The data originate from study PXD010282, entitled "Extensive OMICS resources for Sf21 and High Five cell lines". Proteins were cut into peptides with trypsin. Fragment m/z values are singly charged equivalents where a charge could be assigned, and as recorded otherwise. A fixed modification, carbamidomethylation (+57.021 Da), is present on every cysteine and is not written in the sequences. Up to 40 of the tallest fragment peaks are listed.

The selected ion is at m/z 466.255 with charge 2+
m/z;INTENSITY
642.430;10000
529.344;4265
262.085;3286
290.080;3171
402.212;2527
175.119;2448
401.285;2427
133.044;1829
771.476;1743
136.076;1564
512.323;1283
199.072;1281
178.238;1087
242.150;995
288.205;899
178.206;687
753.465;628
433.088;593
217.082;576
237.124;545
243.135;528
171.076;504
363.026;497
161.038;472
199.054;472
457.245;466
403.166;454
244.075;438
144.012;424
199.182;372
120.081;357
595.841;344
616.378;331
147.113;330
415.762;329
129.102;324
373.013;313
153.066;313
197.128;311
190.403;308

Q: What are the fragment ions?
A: 175.119 -> y1, 288.205 -> y2, 401.285 -> y3, 529.344 -> y4, 642.430 -> y5, 771.476 -> y6, 290.080 -> b2, 403.166 -> b3, 512.323 -> y4-NH3, 753.465 -> y6-H2O, 133.044 -> a1, 262.085 -> a2, 457.245 -> precursor-H2O(2+), 242.150 -> int(LQ), 243.135 -> int(EL)

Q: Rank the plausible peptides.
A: CELQLLR
Match probability: 99%

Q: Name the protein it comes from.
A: Uncharacterized protein C05D11.1-like (LOC118273517, A0A9R0EU95, Spodoptera frugiperda), residues 163 to 169; it is shared, with other genes numbering 2.

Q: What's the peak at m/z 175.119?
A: That's y1 at m/z 175.119, in other words the last residue (R), charge 1+.